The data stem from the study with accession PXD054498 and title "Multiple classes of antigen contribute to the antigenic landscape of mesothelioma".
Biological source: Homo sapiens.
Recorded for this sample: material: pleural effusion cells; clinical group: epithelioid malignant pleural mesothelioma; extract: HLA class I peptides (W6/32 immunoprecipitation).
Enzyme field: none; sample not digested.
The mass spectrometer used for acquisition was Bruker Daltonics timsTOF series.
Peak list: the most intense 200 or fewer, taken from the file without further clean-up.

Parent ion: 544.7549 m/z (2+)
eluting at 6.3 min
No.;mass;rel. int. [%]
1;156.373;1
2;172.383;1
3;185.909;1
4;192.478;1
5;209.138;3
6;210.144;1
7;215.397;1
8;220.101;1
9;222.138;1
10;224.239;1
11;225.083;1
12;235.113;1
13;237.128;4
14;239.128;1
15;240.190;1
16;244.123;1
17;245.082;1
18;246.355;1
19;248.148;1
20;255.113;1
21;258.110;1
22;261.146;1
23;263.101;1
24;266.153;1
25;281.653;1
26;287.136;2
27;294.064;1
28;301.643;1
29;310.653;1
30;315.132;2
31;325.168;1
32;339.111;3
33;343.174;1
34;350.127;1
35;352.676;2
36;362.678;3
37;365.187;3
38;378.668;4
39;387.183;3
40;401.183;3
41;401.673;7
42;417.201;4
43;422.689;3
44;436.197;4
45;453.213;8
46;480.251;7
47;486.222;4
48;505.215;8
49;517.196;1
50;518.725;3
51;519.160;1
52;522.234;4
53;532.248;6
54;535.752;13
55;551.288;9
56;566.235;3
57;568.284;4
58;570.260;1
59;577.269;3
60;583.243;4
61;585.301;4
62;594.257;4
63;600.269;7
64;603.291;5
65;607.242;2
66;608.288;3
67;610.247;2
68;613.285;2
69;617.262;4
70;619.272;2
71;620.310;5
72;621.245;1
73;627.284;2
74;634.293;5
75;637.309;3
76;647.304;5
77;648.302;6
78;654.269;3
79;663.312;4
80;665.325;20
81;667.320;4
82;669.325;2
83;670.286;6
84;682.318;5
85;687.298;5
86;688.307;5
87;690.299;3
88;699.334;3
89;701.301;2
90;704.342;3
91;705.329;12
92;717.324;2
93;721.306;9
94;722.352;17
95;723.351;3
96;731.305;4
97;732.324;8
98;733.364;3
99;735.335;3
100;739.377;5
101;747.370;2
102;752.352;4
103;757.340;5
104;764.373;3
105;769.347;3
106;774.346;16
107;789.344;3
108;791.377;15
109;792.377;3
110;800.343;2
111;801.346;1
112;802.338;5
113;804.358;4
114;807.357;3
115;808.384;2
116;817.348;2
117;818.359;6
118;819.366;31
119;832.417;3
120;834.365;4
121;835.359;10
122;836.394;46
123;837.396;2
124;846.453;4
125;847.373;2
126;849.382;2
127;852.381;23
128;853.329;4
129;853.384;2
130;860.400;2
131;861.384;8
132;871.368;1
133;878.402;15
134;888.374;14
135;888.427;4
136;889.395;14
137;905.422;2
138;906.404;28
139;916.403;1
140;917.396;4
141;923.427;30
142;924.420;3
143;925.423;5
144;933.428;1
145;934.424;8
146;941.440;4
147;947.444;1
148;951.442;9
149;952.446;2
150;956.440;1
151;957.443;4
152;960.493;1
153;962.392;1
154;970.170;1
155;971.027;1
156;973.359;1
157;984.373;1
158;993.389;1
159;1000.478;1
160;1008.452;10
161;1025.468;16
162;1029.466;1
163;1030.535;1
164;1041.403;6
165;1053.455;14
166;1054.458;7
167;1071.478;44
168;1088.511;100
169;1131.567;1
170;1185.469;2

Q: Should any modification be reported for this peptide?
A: No.

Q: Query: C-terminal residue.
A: Phenylalanine, F.

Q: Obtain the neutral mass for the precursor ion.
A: Neutral mass = 2 × (m/z − 1.00728) = 1087.495 Da.

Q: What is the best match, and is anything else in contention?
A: HVKDANGNSF
Assignment confidence: 0.99
Next best: none in contention

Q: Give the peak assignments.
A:
- 1088.511: precursor
- 836.394: b8
- 819.366: b8-NH3
- 923.427: b9
- 906.404: b9-NH3
- 852.381: y8
- 665.325: b6
- 722.352: b7
- 535.752: precursor-H2O²⁺
- 705.329: b7-NH3
- 835.359: y8-NH3
- 551.288: b5
- 951.442: y9
- 453.213: b9-H2O²⁺
- 934.424: y9-NH3
- 480.251: b4
- 648.302: b6-NH3
- 834.365: y8-H2O
- 723.351: b7 13C
- 704.342: b7-H2O
- 209.138: a2
- 924.420: b9 13C
- 905.422: b9-H2O
- 837.396: b8 13C
- 952.446: y9 13C
- 352.676: b7-H2O²⁺
- 853.384: y8 13C
- 350.127: y3-NH3
- 933.428: y9-H2O
- 210.144: a2 13C